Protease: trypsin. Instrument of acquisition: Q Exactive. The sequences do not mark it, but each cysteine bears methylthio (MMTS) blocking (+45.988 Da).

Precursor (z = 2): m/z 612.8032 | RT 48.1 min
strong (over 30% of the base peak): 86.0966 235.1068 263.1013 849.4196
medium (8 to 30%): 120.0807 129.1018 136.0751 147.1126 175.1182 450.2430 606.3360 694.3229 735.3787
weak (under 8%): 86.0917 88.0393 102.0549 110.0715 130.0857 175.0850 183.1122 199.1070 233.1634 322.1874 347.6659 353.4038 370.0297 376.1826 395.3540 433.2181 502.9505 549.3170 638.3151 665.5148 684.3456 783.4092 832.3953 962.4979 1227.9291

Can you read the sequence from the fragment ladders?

The precursor m/z of 612.8032 at charge 2+ translates to a neutral mass of 1223.592 Da.

y series, read from the C-terminus, starting from water plus a proton (19.018):
y1 175.1182: +156.1004 = R
y2 322.1874: +147.0692 = F
y3 450.2430: +128.0556 = Q
y4 549.3170: +99.0740 = V
y5 606.3360: +57.0190 = G
y6 735.3787: +129.0427 = E
y7 849.4196: +114.0409 = N
y8 962.4979: +113.0783 = L/I
From: last y ion; to: whole peptide (MH+); difference: 262.10 = a mass that would fit D + F

From a start of one proton (1.007), the b ions read from the N-terminal end:
b2 263.1013: +262.0940 = a mass that would fit C(+45.99) + L/I, or D + F, or M + M
b3 376.1826: +113.0813 = L/I

Combined: [gap 262.0940]LNEGVQFR. These steps give only the mass of each gap. Read L as L or I.

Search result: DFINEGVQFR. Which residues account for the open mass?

Gap 262.0940 -> DF (262.095)
The whole peptide comes to 1223.593 Da, against 1223.592 measured.

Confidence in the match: confident, 99%
Peak labels: 175.1182 is y1, 322.1874 is y2, 450.2430 is y3, 549.3170 is y4, 606.3360 is y5, 735.3787 is y6, 849.4196 is y7, 962.4979 is y8, 263.1013 is b2, 376.1826 is b3, 433.2181 is y3-NH3, 832.3953 is y7-NH3, 88.0393 is a1, 235.1068 is a2, 86.0966 is immonium L/I, 102.0549 is immonium E, 120.0807 is immonium F